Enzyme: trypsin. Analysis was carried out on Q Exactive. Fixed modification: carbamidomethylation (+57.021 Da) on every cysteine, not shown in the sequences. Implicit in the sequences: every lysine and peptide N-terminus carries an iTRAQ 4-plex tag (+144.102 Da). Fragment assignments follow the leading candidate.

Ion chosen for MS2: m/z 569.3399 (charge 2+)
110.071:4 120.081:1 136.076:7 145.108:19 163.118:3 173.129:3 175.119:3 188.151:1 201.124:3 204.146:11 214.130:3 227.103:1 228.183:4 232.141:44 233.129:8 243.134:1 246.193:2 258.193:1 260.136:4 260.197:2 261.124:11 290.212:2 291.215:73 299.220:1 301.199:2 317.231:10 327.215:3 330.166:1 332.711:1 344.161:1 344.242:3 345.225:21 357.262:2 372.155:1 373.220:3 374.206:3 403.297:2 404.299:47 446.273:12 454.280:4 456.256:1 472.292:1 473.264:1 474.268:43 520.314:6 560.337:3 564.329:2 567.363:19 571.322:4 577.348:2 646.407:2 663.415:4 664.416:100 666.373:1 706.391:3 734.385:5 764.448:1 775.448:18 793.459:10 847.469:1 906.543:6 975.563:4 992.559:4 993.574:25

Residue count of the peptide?
The peptide has 7 residues.

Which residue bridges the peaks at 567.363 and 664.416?
The gap is 97.053, which matches proline (P), residue mass 97.053.

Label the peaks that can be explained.
291.215 is y(1) +K, 404.299 is y(2) +L, 567.363 is y(3) +Y, 664.416 is y(4) +P, 332.711 is y(4) 2+, 793.459 is y(5) +E, 906.543 is y(6) +I, 232.141 is b(1) +S, 345.225 is b(2) +I, 474.268 is b(3) +E, 571.322 is b(4) +P, 734.385 is b(5) +Y, 847.469 is b(6) +L, 646.407 is y(4)-H2O, 775.448 is y(5)-H2O, 327.215 is b(2)-H2O, 456.256 is b(3)-H2O, 204.146 is a(1), 317.231 is a(2), 446.273 is a(3), 706.391 is a(5), 560.337 is precursor-H2O 2+, 227.103 is internal EP, 233.129 is internal PY-CO, 243.134 is internal IE, 261.124 is internal PY, 374.206 is internal PYL, 136.076 is Y immonium, 145.108 is intact tag

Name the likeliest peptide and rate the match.
SIEPYLK
Confidence in the match: firm
Alternatives: none found

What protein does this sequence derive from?
Succinate dehydrogenase [ubiquinone] iron-sulfur subunit, mitochondrial (Sdhb, Q9CQA3), residues 154 to 160.

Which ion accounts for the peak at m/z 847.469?
m/z 847.469 corresponds to b(6), i.e. the first 6 residues (SIEPYL), charge 1+.

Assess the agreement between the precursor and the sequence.
The expected m/z is 569.3415, making the error -2.9 ppm.